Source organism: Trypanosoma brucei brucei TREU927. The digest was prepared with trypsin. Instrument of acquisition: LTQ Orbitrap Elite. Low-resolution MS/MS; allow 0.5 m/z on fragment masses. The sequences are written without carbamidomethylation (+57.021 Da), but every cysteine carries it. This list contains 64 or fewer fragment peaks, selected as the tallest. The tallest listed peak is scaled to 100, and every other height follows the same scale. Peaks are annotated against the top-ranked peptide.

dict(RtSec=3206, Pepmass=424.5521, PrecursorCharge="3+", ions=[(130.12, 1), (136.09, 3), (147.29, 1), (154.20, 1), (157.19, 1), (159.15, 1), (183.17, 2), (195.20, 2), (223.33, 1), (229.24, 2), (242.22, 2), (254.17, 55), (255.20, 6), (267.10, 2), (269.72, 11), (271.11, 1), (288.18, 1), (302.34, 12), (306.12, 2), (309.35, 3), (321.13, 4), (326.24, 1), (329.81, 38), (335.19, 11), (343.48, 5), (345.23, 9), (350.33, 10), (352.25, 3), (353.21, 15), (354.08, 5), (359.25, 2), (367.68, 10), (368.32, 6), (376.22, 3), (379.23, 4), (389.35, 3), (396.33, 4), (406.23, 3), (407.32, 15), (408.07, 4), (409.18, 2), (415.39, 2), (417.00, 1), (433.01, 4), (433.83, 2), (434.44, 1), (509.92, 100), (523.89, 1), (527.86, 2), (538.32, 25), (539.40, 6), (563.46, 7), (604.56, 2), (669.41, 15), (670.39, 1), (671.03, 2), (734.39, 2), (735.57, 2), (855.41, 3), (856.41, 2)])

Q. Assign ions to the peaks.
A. 136.09 = imm(Y), 242.22 = y(2)-H2O, 254.17 = b(2), 269.72 = y(4)++, 302.34 = b(4)++, 335.19 = y(5)++, 367.68 = b(5)++, 407.32 = y(3), 509.92 = y(7)++, 538.32 = y(4), 539.40 = y(4) 13C, 563.46 = b(8)++, 669.41 = y(5), 670.39 = y(5) 13C, 734.39 = b(5), 855.41 = y(6), 856.41 = y(6) 13C

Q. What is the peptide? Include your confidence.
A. RPYWMMFLK (firm, 99%)

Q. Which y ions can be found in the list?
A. y3, y4, y5, y6 and y7.

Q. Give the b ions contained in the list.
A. b2, b4, b5 and b8.